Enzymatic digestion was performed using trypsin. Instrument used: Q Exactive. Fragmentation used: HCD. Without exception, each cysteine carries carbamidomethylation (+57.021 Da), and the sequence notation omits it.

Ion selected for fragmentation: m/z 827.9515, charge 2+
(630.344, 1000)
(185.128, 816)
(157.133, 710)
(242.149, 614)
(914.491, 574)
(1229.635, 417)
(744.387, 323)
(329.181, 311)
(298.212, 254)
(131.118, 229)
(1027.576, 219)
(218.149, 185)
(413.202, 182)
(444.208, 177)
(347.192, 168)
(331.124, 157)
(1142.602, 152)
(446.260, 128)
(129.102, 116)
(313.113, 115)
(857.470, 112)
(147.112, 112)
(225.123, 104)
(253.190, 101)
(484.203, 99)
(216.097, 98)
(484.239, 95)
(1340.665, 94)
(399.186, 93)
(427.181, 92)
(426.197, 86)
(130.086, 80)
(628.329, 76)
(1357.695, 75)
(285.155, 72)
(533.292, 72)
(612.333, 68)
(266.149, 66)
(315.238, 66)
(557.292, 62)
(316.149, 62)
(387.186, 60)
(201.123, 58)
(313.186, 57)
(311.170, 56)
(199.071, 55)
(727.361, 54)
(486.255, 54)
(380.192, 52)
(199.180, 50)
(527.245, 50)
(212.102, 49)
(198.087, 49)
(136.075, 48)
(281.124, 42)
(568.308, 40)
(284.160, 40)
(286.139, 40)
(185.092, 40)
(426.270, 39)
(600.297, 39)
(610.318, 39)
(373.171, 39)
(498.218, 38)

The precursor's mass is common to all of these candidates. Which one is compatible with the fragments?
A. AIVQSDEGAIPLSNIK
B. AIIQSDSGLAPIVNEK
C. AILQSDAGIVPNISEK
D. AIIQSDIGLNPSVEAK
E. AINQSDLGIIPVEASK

D, AIIQSDIGLNPSVEAK. In terms of matched b and y ions, the counts are 2 for A, 9 for B, 9 for C, 17 for D and 4 for E.

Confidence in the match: 99%
Fragment assignments: 630.344: y(6) | 185.128: b(2) | 157.133: a(2) | 242.149: internal-IQ | 914.491: y(9) | 1229.635: y(12) | 744.387: y(7) | 329.181: y(3)-H2O | 298.212: b(3) | 1027.576: y(10) | 218.149: y(2) | 413.202: internal-PSVE | 444.208: internal-IQSD | 347.192: y(3) | 331.124: internal-QSD | 1142.602: y(11) | 446.260: y(4) | 129.102: y(1)-H2O | 313.113: internal-QSD-H2O | 857.470: y(8) | 147.112: y(1) | 216.097: internal-QS | 484.239: internal-PSVEA | 1340.665: y(13)-NH3 | 130.086: y(1)-NH3 | 628.329: b(6) | 1357.695: y(13) | 285.155: internal-GLN | 533.292: y(5) | 612.333: y(6)-H2O | 266.149: internal-PSV-H2O | 316.149: internal-SDI | 387.186: internal-SVEA | 201.123: y(2)-NH3 | 727.361: y(7)-NH3 | 212.102: internal-NP | 198.087: internal-QS-H2O | 284.160: internal-PSV | 286.139: internal-DIG | 185.092: internal-PS | 426.270: b(4) | 610.318: b(6)-H2O | 373.171: internal-SDIG